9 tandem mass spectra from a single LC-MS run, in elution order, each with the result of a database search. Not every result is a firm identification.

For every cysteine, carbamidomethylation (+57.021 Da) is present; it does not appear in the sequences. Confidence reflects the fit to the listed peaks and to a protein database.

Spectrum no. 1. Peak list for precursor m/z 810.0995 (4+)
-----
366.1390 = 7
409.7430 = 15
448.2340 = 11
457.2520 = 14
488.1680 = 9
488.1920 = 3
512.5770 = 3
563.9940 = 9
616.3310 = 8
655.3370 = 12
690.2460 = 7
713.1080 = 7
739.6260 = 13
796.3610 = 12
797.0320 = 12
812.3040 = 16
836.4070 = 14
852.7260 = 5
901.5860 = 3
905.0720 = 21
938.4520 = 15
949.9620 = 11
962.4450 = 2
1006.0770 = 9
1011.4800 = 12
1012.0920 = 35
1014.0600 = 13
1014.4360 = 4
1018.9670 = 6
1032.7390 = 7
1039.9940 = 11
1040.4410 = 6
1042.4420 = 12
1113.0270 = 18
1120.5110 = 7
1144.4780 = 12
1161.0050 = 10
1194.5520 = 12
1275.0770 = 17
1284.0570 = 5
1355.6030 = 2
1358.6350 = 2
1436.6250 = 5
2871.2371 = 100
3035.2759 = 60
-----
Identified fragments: nothing assigned
Likeliest peptide: unassigned

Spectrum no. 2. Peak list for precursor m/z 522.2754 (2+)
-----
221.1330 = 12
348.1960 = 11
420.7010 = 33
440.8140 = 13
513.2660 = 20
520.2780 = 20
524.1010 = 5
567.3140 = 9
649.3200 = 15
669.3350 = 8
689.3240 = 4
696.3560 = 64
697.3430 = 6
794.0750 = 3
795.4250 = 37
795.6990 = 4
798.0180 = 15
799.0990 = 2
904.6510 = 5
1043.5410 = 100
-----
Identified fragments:
| m/z | ion |
|---|---|
| 567.3140 | y(4) |
| 696.3560 | y(5) |
| 795.4250 | y(6) |
| 348.1960 | b(3) |
| 513.2660 | prec-H2O 2+ |
| 1043.5410 | prec |
| 520.2780 | VEKY internal |
Likeliest peptide: TFVEKYEK - 75%

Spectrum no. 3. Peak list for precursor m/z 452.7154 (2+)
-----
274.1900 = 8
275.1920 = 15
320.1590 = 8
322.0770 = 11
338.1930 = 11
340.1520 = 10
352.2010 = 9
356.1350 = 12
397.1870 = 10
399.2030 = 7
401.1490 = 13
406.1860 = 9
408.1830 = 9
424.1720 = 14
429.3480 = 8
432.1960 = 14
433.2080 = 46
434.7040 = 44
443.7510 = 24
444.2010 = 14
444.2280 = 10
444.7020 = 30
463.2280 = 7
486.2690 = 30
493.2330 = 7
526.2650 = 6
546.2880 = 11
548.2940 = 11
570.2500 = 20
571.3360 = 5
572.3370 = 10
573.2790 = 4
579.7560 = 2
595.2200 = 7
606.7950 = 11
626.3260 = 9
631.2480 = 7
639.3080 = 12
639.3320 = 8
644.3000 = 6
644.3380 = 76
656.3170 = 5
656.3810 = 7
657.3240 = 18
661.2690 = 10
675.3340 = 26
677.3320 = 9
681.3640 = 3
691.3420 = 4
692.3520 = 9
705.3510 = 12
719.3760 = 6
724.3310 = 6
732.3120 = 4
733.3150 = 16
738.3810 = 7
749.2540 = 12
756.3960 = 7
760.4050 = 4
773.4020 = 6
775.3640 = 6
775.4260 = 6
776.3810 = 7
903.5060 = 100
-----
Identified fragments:
| m/z | ion |
|---|---|
| 274.1900 | y(2) |
| 486.2690 | y(4) |
| 644.3380 | y(6) |
| 775.3640 | y(7) |
| 631.2480 | b(6) |
| 626.3260 | y(6)-H2O |
| 401.1490 | b(4)-H2O |
| 444.2010 | prec-NH3 2+ |
Likeliest peptide: EMGTPDVR - 55%

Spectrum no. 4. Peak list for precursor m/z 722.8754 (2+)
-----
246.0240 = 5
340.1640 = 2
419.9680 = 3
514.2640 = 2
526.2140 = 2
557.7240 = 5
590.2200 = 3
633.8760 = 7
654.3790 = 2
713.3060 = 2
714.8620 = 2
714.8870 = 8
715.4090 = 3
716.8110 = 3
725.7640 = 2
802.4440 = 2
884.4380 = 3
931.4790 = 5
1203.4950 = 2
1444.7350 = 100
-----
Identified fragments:
| m/z | ion |
|---|---|
| 715.4090 | y(6) |
| 802.4440 | y(7) |
| 931.4790 | y(8) |
| 514.2640 | b(4) |
| 713.3060 | b(6)-NH3 |
| 1444.7350 | prec |
Likeliest peptide: RELDESLQVAER - 90%
Mods: none; Formula: C59H101N19O23; Cleavages seen: 3 of 11

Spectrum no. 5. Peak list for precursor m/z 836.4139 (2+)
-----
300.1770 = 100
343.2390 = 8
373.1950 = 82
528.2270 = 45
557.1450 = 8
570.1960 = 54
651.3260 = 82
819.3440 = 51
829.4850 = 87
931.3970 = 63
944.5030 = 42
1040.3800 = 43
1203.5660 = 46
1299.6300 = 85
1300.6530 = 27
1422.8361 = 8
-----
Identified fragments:
| m/z | ion |
|---|---|
| 829.4850 | y(8) |
| 944.5030 | y(9) |
| 1299.6300 | y(12) |
| 373.1950 | b(3) |
Likeliest peptide: CVLPEEDSGELAKPK - 60%

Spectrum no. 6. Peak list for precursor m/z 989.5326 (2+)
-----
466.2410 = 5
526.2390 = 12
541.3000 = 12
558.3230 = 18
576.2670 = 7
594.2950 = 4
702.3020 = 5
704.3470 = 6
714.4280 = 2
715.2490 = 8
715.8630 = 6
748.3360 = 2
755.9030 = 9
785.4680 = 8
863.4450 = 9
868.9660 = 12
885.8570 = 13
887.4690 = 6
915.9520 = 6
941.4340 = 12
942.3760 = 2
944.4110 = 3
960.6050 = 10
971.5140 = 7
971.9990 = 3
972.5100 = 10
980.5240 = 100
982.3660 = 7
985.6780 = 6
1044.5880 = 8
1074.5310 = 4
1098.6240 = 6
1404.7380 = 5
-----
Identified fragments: nothing assigned
Likeliest peptide: unidentified

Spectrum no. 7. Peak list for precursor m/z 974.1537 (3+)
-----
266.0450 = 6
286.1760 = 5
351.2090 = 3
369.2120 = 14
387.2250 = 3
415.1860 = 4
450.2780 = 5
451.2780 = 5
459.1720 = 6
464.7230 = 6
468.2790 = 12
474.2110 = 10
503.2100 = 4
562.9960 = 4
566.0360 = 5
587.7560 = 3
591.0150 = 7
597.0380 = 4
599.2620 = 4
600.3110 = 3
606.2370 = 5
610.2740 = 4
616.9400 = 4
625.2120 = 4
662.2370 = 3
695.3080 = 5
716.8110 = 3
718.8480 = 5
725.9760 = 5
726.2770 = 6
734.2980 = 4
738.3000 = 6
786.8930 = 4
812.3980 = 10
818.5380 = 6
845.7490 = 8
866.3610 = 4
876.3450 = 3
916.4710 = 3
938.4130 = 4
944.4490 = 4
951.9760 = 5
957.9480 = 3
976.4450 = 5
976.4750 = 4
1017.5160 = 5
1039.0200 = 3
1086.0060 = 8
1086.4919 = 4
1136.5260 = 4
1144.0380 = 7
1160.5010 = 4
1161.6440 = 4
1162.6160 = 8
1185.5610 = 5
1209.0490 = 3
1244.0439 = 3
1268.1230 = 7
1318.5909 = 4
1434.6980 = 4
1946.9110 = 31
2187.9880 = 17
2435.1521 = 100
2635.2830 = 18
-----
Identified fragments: nothing assigned
Likeliest peptide: unknown

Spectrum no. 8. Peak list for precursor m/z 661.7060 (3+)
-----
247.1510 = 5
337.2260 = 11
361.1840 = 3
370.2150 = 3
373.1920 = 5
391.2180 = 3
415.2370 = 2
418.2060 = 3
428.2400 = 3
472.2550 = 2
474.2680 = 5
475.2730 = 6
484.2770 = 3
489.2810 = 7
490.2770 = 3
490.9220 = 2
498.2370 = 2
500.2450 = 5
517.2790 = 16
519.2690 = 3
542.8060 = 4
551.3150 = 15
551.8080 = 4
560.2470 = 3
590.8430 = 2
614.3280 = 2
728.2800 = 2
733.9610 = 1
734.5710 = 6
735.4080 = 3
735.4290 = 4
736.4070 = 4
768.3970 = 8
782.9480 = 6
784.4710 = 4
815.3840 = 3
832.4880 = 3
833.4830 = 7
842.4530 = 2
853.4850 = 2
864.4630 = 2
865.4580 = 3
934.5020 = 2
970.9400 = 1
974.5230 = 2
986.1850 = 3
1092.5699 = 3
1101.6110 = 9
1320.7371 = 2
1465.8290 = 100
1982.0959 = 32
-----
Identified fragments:
| m/z | ion |
|---|---|
| 832.4880 | y(7) |
| 1101.6110 | y(10) |
| 551.3150 | y(10) 2+ |
| 1465.8290 | y(14) |
| 782.9480 | y(15) 2+ |
| 418.2060 | b(4) |
| 517.2790 | b(5) |
| 614.3280 | b(6) |
| 768.3970 | b(8) |
| 542.8060 | y(10)-NH3 2+ |
| 500.2450 | b(5)-NH3 |
| 864.4630 | b(9)-NH3 |
| 489.2810 | a(5) |
| 1982.0959 | prec |
| 484.2770 | PATTL internal |
Likeliest peptide: FGVNVPPGIPATTLDEVKK at M+1 - 90%
Mods: none; Formula: C91H148N22O27; Cleavages seen: 6 of 18

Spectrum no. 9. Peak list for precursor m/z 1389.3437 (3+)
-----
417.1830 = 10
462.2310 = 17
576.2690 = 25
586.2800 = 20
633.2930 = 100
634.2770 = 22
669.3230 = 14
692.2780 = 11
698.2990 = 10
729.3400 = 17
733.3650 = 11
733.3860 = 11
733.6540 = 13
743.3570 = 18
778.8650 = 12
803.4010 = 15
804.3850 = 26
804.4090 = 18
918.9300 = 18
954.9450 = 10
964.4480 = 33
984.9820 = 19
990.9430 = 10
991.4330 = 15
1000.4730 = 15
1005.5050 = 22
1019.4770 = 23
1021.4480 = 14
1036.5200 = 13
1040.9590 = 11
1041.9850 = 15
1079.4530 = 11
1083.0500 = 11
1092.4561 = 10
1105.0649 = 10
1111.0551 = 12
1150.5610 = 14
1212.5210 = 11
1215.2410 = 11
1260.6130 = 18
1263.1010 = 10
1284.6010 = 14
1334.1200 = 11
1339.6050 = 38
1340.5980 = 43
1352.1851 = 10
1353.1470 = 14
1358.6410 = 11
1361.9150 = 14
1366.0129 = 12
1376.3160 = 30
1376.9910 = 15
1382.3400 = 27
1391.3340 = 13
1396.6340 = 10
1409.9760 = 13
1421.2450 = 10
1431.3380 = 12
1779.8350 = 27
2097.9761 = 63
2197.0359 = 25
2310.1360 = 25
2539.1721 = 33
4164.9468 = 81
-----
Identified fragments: nothing assigned
Likeliest peptide: not identified

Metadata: Peptides were produced with trypsin as the protease. MS/MS acquired on Q Exactive.